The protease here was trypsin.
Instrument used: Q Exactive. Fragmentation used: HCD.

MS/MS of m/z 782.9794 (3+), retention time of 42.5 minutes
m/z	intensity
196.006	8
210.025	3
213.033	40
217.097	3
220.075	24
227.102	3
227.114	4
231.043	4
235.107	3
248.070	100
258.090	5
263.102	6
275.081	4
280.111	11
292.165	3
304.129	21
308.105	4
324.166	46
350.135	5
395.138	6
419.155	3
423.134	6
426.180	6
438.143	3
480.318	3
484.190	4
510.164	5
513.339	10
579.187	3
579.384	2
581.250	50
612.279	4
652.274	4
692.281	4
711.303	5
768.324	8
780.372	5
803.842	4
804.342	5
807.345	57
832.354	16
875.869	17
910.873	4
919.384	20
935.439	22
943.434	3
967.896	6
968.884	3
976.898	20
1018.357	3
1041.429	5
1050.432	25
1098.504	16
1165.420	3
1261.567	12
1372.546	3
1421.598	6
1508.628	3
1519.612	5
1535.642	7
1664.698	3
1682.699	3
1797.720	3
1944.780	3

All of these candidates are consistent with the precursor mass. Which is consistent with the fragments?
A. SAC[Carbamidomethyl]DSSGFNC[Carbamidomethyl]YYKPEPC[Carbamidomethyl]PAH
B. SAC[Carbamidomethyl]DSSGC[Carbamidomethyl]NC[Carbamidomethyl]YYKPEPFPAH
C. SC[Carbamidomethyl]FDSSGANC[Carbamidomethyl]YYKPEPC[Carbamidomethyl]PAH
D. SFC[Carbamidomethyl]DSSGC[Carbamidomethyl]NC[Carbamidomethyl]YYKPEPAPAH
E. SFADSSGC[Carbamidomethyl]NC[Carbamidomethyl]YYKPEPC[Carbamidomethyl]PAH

Choice C, SC[Carbamidomethyl]FDSSGANC[Carbamidomethyl]YYKPEPC[Carbamidomethyl]PAH. Matching b and y ions: 13 for A, 3 for B, 20 for C, 10 for D and 13 for E.

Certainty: 99%
Ions assigned:
mz,ion
227.11,y2
324.17,y3
581.25,y5
807.35,y7
935.44,y8
1098.50,y9
1261.57,y10
1421.60,y11
711.30,y11²⁺
1535.64,y12
768.32,y12²⁺
803.84,y13²⁺
832.35,y14²⁺
875.87,y15²⁺
919.38,y16²⁺
976.90,y17²⁺
1050.43,y18²⁺
248.07,b2
395.14,b3
510.16,b4
692.28,y6-H2O
910.87,y16-NH3²⁺
967.90,y17-H2O²⁺
1041.43,y18-H2O²⁺
579.19,b5-H2O
220.08,a2
227.10,int. PE
235.11,int. FD-CO
258.09,int. PC[Carbamidomethyl]
263.10,int. FD
275.08,int. NC[Carbamidomethyl]
280.11,int. C[Carbamidomethyl]F-CO
292.17,int. YK
308.11,int. C[Carbamidomethyl]F
350.14,int. FDS
423.13,int. C[Carbamidomethyl]FD
426.18,int. PC[Carbamidomethyl]PA
438.14,int. NC[Carbamidomethyl]Y
484.19,int. PEPC[Carbamidomethyl]
652.27,int. PEPC[Carbamidomethyl]PA
804.34,y13²⁺ 13C